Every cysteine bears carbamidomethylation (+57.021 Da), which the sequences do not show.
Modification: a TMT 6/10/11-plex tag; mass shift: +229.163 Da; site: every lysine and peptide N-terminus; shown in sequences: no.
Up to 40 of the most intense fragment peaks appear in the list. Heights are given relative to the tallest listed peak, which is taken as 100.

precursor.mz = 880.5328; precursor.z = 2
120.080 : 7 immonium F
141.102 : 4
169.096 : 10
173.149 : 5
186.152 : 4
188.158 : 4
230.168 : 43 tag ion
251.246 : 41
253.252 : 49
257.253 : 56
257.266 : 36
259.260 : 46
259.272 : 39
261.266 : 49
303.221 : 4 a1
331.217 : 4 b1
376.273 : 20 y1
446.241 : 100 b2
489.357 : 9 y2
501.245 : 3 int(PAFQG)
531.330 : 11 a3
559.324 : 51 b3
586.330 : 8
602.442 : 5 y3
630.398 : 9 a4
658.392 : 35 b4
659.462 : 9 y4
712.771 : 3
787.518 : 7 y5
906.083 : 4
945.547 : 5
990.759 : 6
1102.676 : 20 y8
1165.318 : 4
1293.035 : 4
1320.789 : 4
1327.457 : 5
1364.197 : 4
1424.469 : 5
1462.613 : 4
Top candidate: TDLVPAFQGLLK - firm, 99%
PTMs: only the fixed ones
Formula: C77[13C]8H140N16[15N]2O21
Share of listed intensity explained: 46%
Bond coverage: 9 of 11
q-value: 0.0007
From protein: Serine/threonine-protein phosphatase 2A regulatory subunit A (MGAL_10B028679, A0A8B6HB25)
Neutral mass: 1759.051 Da

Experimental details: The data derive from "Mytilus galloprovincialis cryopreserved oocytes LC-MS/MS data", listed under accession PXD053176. Sample: Mytilus galloprovincialis. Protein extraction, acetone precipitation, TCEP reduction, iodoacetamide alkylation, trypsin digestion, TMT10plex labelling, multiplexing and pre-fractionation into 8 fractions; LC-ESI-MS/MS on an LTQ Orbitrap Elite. The sample: material: oocytes; multiplexed conditions: seawater control, DMSO 1.5 M, ethylene glycol 1.5 M, each cryoprotectant with flash freezing or monitored slow freezing; fraction: 7. enzyme=trypsin. The experiment used LTQ Orbitrap Elite as its mass spectrometer.